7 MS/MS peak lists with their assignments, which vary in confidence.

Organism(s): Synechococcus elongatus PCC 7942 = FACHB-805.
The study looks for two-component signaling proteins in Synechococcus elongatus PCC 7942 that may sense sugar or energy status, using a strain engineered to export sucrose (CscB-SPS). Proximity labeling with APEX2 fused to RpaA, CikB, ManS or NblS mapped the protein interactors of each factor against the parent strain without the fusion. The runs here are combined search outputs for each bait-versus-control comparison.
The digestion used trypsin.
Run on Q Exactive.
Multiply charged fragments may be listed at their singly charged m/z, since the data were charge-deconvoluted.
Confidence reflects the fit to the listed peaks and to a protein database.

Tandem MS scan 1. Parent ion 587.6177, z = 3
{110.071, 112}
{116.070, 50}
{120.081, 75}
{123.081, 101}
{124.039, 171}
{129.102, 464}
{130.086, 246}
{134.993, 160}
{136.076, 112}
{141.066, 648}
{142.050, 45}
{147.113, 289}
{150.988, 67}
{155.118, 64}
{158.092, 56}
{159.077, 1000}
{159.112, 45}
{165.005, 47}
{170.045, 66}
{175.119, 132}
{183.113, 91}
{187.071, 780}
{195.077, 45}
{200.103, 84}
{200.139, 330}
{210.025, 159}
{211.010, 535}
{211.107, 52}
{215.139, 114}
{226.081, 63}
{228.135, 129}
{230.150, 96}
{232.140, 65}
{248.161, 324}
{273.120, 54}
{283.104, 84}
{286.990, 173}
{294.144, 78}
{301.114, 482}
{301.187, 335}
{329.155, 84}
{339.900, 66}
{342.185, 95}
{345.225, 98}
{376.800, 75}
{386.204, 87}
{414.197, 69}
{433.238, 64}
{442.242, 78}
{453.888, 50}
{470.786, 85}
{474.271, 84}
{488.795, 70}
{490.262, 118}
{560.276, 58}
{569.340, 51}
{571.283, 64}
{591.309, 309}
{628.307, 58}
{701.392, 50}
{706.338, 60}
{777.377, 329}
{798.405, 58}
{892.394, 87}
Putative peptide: GQ[+0.9840]NLELGRDADTGGQTK 90%
Modified residues: deamidation on Q2; Calculated monoisotopic mass: 1759.8337 Da; Intensity explained: 55%
Annotated peaks: 116.070 y2-NH3++, 129.102 y1-H2O+, 130.086 y1-NH3+, 147.113 y1+, 159.077 a2+, 170.045 b2-NH3+, 187.071 b2+, 200.139 internal NL-CO, 228.135 internal NL, 230.150 y2-H2O+, 248.161 y2+, 273.120 a3+, 283.104 b3-H2O+, 301.114 b3+, 329.155 internal GRD, 386.204 a4+, 414.197 b4+, 433.238 y4+, 442.242 internal LGRD, 490.262 y5+, 591.309 y6+, 706.338 y7+, 777.377 y8+, 892.394 y9+

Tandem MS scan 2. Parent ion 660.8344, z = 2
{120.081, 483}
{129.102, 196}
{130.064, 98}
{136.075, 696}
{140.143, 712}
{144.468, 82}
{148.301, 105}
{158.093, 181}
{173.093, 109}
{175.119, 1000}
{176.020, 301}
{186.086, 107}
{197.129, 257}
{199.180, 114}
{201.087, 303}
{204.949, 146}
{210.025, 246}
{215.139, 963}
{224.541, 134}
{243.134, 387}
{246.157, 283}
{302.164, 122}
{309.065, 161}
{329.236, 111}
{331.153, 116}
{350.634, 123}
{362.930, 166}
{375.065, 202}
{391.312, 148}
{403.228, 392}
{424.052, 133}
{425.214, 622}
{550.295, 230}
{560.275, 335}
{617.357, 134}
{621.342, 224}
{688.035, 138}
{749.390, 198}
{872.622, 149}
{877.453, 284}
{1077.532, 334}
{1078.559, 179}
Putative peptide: ELAEQQAFIDR at M+1 99%
Modified residues: none; Calculated monoisotopic mass: 1318.6517 Da; Intensity explained: 46%; Protein: ATPase (Synpcc7942_0941, Q31PP8); Location: 266-276
Annotated peaks: 120.081 imm. F, 158.093 y1-NH3+, 173.093 internal AE-CO, 175.119 y1+, 201.087 internal AE, 215.139 a2+, 243.134 b2+, 302.164 y5-H2O++, 403.228 y3+, 550.295 y4+, 621.342 y5+, 749.390 y6+, 877.453 y7+, 1077.532 y9+

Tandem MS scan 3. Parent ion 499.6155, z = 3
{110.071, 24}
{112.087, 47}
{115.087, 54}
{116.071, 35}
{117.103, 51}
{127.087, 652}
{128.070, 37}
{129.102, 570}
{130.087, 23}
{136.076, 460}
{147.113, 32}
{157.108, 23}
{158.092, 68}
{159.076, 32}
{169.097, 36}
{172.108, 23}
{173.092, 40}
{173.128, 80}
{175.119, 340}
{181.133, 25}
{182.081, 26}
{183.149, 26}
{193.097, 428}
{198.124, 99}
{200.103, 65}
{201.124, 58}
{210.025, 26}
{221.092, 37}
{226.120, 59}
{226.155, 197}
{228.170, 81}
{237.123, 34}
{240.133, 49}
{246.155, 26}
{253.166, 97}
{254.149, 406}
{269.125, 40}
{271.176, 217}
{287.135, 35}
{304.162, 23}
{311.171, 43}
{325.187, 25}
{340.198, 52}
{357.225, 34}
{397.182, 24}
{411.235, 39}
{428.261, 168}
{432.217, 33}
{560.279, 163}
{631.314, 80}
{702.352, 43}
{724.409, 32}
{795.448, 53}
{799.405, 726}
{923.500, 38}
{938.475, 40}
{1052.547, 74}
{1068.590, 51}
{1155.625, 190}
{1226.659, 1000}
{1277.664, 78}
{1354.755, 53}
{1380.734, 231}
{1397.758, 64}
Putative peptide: VK[+43.0058]ASLRPAAGAQER 75%; else [+43.0058]-VKASLRPAAGAQER 5%; else anything else 20%
Protein: Phycobiliprotein ApcE (apcE, P28035); Location: 685-698
Annotated peaks (top candidate): 112.087 imm. R-NH3, 127.087 b2-H2O++, 157.108 y1-H2O+, 158.092 y1-NH3+, 159.076 internal AS, 169.097 internal PA, 172.108 internal AQ-CO, 173.128 internal SL-CO, 175.119 y1+, 200.103 internal AQ, 201.124 internal SL, 240.133 internal PAA, 253.166 b2-H2O+, 254.149 b2-NH3+, 271.176 b2+, 287.135 y2-NH3+, 304.162 y2+, 325.187 b3-NH3+, 357.225 internal SLR, 411.235 b4-H2O+, 428.261 internal ASLR, 432.217 y3+, 560.279 y5+, 631.314 y6+, 702.352 y7+, 799.405 y8+, 938.475 y9-NH3+, 1068.590 y10+, 1155.625 y11+, 1226.659 y12+, 1380.734 y13-NH3+, 1397.758 y13+

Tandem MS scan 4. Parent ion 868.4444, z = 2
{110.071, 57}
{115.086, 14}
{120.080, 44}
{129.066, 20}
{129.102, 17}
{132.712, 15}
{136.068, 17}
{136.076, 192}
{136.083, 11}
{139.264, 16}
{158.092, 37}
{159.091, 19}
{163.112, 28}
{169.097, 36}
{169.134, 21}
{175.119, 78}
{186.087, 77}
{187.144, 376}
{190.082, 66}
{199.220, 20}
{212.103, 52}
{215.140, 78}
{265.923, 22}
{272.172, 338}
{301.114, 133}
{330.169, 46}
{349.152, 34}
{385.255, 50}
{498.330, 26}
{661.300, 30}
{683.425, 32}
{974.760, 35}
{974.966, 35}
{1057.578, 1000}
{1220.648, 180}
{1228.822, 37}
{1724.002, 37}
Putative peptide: TLDGQYPNYGQLIPR at M+1 99%
Modified residues: none; Calculated monoisotopic mass: 1733.8737 Da; Intensity explained: 81%
Annotated peaks: 136.076 imm. Y, 158.092 y1-NH3+, 175.119 y1+, 186.087 internal GQ, 187.144 a2+, 212.103 internal PN, 215.140 b2+, 272.172 y2+, 301.114 internal DGQ, 330.169 b3+, 349.152 internal GQY, 385.255 y3+, 683.425 y6+, 1057.578 y9+, 1220.648 y10+

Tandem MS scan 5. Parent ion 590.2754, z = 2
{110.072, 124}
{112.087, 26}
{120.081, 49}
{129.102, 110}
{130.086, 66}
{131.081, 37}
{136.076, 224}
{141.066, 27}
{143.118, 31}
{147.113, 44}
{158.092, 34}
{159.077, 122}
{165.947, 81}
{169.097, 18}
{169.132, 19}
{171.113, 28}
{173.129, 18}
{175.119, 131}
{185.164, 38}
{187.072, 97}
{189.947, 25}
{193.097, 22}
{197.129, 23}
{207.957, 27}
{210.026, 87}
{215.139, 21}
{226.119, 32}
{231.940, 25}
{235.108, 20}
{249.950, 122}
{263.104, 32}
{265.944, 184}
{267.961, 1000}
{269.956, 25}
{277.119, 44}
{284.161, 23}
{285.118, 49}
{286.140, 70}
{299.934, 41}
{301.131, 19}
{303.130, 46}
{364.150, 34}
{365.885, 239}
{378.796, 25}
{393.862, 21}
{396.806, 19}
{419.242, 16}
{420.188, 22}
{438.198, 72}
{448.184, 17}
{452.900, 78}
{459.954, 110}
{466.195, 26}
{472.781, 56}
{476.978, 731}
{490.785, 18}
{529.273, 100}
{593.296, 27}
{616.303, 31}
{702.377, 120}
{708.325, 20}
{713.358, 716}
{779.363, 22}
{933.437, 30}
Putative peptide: TGSGYPSPQER at M+1 99%
Modified residues: none; Calculated monoisotopic mass: 1177.5364 Da; Intensity explained: 29%
Annotated peaks: 112.087 imm. R-NH3, 131.081 a2+, 136.076 imm. Y, 141.066 b2-H2O+, 158.092 y1-NH3+, 159.077 b2+, 175.119 y1+, 285.118 b4-H2O+, 303.130 b4+, 438.198 a5+, 448.184 b5-H2O+, 466.195 b5+, 529.273 y4+, 616.303 y5+, 713.358 y6+, 933.437 y8+

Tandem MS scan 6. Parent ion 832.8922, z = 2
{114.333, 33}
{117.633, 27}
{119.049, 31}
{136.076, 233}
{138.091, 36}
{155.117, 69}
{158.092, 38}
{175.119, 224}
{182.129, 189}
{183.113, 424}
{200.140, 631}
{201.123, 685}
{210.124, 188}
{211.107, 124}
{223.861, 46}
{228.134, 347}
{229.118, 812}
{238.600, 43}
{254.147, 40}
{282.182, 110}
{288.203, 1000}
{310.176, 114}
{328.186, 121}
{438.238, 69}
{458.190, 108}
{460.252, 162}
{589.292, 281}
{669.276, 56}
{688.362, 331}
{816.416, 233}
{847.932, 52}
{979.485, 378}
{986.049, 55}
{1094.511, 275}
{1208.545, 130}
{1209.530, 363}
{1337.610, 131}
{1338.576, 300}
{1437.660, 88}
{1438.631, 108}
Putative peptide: QVVEN[+0.9840]DYQVEGDLR 95%
Modified residues: deamidation on N5; Calculated monoisotopic mass: 1663.7689 Da; Intensity explained: 81%; Protein: Small ribosomal subunit protein uS13 (rpsM, Q31L28); Location: 58-71
Annotated peaks: 136.076 imm. Y, 158.092 y1-NH3+, 175.119 y1+, 200.140 a2+, 201.123 internal VE-CO, 210.124 b2-H2O+, 211.107 b2-NH3+, 228.134 b2+, 229.118 internal VE, 288.203 y2+, 310.176 b3-NH3+, 328.186 internal VVE, 438.238 b4-H2O+, 460.252 y4+, 589.292 y5+, 669.276 b6-NH3+, 688.362 y6+, 816.416 y7+, 979.485 y8+, 1094.511 y9+, 1209.530 y10+, 1338.576 y11+, 1437.660 y12+

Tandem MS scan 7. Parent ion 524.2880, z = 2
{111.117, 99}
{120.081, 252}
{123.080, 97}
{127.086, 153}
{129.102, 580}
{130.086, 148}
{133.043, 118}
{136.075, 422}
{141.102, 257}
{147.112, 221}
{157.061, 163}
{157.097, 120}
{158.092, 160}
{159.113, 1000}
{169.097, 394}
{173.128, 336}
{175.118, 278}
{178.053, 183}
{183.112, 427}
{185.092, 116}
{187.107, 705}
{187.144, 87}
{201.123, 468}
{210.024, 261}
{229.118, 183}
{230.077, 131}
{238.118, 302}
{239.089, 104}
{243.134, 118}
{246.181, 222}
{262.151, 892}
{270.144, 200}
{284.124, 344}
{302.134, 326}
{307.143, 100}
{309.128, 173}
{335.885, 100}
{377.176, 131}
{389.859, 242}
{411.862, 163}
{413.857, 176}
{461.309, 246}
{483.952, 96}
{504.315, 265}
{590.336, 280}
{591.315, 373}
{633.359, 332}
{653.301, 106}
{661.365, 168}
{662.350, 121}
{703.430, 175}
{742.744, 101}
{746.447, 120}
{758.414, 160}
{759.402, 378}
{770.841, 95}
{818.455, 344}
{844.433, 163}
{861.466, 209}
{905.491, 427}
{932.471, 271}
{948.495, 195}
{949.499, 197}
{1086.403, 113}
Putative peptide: VSDLESK[+43.0058]VK 90%
Modified residues: carbamylation on K7; Calculated monoisotopic mass: 1046.5608 Da; Intensity explained: 34%; Protein: Phycobiliprotein ApcE (apcE, P28035); Location: 308-316
Annotated peaks: 129.102 y1-H2O+, 130.086 y1-NH3+, 147.112 y1+, 159.113 a2+, 169.097 b2-H2O+, 187.107 b2+, 246.181 y2+, 284.124 b3-H2O+, 302.134 b3+, 504.315 y4+, 633.359 y5+, 746.447 y6+, 844.433 y7-NH3+, 861.466 y7+, 948.495 y8+, 949.499 y8+ iso1